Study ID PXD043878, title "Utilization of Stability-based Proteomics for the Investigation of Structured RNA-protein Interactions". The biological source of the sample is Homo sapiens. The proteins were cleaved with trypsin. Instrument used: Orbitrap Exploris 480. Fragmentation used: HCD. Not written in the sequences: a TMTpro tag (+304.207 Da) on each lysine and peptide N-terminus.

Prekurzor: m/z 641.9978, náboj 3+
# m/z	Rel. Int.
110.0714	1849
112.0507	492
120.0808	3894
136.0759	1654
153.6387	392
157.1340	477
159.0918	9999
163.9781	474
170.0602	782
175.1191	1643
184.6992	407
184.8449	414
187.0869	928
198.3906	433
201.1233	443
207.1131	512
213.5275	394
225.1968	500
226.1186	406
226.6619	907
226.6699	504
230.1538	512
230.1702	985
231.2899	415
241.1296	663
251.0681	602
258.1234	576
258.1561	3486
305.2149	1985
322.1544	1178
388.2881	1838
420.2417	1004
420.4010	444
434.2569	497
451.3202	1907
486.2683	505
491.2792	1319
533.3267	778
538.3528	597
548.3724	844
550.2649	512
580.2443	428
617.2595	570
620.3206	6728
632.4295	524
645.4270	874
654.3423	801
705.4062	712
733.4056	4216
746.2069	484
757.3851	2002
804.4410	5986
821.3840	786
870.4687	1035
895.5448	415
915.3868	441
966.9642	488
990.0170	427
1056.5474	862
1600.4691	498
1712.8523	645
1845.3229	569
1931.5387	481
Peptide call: DAELAWIDGVLDM[Oxidation]R
How sure: secure
Modified residues: oxidation on M13; Chemical formula: C78[13C]7H135N19[15N]2O27S; Share of listed intensity explained: 57%; Bond coverage: 9 of 13; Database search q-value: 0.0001; Source protein: Cleavage and polyadenylation specificity factor subunit 2 (CPSF2, Q9P2I0); Location: 625-638; Protein's organism: Homo sapiens; Order not fixed by the main ion series: W6-I7, D8-V10, L11-D12
Ion assignments:
* 159.0918 = W immonium
* 175.1191 = y1
* 258.1234 = internal-AW
* 258.1561 = y2-CH4SO
* 305.2149 = intact tag
* 322.1544 = y2
* 420.2417 = b1
* 486.2683 = y4-CH4SO
* 491.2792 = b2
* 550.2649 = y4
* 620.3206 = b3
* 705.4062 = a4
* 733.4056 = b4
* 757.3851 = y7-CH4SO
* 804.4410 = b5
* 821.3840 = y7
* 870.4687 = y8-CH4SO
* 1056.5474 = y9-CH4SO